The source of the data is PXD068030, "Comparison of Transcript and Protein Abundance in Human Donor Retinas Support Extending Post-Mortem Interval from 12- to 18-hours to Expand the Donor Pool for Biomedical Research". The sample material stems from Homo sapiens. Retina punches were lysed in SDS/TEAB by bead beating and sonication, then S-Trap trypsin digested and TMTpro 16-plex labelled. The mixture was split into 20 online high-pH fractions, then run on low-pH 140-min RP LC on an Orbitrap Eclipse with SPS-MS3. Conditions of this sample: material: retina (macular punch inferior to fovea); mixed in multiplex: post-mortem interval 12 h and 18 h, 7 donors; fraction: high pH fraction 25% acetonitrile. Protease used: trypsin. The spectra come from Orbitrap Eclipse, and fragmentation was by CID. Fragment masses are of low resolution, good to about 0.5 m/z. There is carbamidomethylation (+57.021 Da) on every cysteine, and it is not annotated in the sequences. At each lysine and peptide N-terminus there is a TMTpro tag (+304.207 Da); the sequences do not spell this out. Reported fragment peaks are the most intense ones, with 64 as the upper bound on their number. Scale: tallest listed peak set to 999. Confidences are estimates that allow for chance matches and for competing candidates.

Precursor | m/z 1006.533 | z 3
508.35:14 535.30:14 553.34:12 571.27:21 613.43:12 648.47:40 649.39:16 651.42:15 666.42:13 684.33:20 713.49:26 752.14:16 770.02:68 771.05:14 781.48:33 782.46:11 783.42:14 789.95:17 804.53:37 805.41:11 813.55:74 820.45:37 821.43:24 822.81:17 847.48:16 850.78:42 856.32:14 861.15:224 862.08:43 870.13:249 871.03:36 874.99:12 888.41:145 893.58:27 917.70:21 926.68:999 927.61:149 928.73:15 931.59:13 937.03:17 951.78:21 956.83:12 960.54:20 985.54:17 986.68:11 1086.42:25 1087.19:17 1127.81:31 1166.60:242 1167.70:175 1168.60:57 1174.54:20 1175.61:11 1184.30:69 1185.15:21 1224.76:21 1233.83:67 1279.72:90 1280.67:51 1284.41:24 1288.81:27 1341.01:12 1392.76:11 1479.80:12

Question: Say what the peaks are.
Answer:
y11	1166.60
y12 +L	1279.72
b10(2+)	713.49
b11(2+) +L	770.02
b12(2+) +S	813.55
b13(2+) +I	870.13
b14(2+) +L	926.68
b18(2+)	1127.81
b19(2+) +I	1184.30
b20(2+) +V	1233.83
b21(2+) +T	1284.41
y9-H2O	888.41
b12-H2O(2+)	804.53
b13-H2O(2+)	861.15
b20-H2O(2+)	1224.76
y12 M+1	1280.67

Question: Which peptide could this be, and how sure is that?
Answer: HPGVTEQNEELSILYPAAIVTIDGF [very high, 99%]

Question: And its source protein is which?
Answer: Rab3 GTPase-activating protein non-catalytic subunit (RAB3GAP2, Q9H2M9), residues 198 to 222.